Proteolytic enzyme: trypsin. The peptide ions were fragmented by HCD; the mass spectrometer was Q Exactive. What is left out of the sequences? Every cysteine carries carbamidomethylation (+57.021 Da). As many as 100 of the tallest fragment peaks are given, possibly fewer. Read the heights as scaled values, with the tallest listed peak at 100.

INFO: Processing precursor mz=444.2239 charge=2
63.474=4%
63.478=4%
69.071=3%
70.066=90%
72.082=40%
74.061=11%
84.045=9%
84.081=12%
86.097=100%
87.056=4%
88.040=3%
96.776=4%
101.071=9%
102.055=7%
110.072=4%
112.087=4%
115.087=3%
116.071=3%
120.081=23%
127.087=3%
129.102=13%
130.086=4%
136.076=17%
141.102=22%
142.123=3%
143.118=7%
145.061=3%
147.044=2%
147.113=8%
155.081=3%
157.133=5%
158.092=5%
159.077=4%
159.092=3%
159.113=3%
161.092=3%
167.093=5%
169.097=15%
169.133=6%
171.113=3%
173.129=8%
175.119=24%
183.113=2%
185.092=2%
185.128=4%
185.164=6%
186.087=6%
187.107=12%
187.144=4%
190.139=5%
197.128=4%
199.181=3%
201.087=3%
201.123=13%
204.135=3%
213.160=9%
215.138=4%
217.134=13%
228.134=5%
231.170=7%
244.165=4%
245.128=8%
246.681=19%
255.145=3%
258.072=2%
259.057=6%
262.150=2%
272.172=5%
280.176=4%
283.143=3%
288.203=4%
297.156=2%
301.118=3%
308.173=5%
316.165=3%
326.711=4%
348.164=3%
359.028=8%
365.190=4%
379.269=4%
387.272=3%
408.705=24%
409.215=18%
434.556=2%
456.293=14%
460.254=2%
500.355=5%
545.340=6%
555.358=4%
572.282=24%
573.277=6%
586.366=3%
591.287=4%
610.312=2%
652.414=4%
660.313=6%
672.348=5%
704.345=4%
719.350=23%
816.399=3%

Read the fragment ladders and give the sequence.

A neutral mass of 886.433 Da follows from the precursor at m/z 444.2239 with charge 2+.

From a start of water plus a proton (19.018), the y ions read from the C-terminal end:
y1 175.119: +156.101 = R
y2 262.150: +87.031 = S
y3 409.215: +147.065 = F
y4 572.282: +163.067 = Y
y5 719.350: +147.068 = F
y6 816.399: +97.049 = P
MH+ minus the last y ion: 71.04 = A

b series, read from the N-terminus, beginning at a proton (1.007):
b2 169.097: +168.090 = possibly A + P
b3 316.165: +147.068 = F

The sequence assigned to this spectrum is APFYFSR, and its computed mass is 886.434 Da.

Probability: 99%
Peak assignments: 70.066 (imm(P)); 175.119 (y1); 408.705 (y6^2+); 572.282 (y4); 719.350 (y5); 120.081 (imm(F)); 141.102 (a2); 409.215 (y3); 136.076 (imm(Y)); 169.097 (b2); 158.092 (y1-17); 112.087 (imm(R-17)); 316.165 (b3); 816.399 (y6); 262.150 (y2)